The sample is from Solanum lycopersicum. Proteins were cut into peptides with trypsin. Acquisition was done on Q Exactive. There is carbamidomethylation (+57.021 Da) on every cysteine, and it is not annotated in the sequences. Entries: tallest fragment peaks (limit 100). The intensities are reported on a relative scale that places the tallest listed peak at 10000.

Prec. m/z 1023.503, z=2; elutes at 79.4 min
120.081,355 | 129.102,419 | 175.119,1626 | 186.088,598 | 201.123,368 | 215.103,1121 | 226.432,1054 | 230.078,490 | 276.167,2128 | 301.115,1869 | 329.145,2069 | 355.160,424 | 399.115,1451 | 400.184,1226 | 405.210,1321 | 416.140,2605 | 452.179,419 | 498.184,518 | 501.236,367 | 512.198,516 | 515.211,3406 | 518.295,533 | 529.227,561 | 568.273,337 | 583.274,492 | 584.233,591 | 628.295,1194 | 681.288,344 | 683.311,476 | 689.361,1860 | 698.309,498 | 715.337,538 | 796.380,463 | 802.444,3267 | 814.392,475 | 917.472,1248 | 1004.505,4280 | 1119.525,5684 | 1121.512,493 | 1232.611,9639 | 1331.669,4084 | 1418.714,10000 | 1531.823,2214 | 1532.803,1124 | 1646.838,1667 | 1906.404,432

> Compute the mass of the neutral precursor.
Applying (m/z − 1.00728) × 2 yields 2044.991 Da.

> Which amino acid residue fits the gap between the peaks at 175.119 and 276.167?
The observed gap, 101.048, agrees with the residue mass of threonine (T), 101.048.

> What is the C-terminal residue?
Arginine (R).

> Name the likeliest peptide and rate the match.
1. VDNADISVLDSDLGNIETR | 0.99

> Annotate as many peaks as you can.
  175.119 y1+
  186.088 int(NA)
  201.123 int(IS)
  215.103 b2+
  230.078 int(DN)
  276.167 y2+
  301.115 int(DNA)
  329.145 b3+
  400.184 b4+
  405.210 y3+
  416.140 int(DNAD)
  498.184 b5-NH3+
  515.211 b5+
  518.295 y4+
  628.295 b6+
  689.361 y6+
  698.309 b7-NH3+
  796.380 b8-H2O+
  802.444 y7+
  814.392 b8+
  917.472 y8+
  1004.505 y9+
  1119.525 y10+
  1232.611 y11+
  1331.669 y12+
  1418.714 y13+
  1646.838 y15+

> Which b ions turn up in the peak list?
b2, b3, b4, b5, b6 and b8.

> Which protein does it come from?
Dolichyl-diphosphooligosaccharide--protein glycosyltransferase subunit 2 (LOC101265028, A0A3Q7GHL8), residues 423 to 441.